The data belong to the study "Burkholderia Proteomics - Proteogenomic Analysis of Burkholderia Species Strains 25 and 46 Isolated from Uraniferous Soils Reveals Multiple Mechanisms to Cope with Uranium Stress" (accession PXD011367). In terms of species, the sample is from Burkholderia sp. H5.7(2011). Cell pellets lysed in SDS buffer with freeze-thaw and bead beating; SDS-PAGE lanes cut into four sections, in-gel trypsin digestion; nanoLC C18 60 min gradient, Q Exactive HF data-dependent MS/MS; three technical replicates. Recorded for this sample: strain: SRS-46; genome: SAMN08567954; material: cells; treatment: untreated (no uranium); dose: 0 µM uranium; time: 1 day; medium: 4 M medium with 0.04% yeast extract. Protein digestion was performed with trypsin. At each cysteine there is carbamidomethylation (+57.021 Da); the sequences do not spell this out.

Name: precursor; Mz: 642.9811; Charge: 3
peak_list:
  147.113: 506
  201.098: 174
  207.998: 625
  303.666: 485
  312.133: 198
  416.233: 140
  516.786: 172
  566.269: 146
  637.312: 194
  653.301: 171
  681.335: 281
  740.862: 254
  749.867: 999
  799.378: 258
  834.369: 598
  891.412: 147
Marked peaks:
y1+: 147.113
b4-H2O+: 312.133
y7++: 416.233
b6+: 566.269
precursor-NH3+++: 637.312
b7+: 653.301
y12++: 681.335
y13-H2O++: 740.862
y13++: 749.867
b16++: 834.369
Best candidate: GGSQVHSQDAESQREALK - 0.90
PTMs: none; Molecular formula: C77H127N27O31; Calculated mass: 1925.9191 Da; Bonds covered: 6 of 17; Measured neutral mass: 1925.921 Da; Residues the ladder does not order: G1-V5, Q8-E11, S12-A16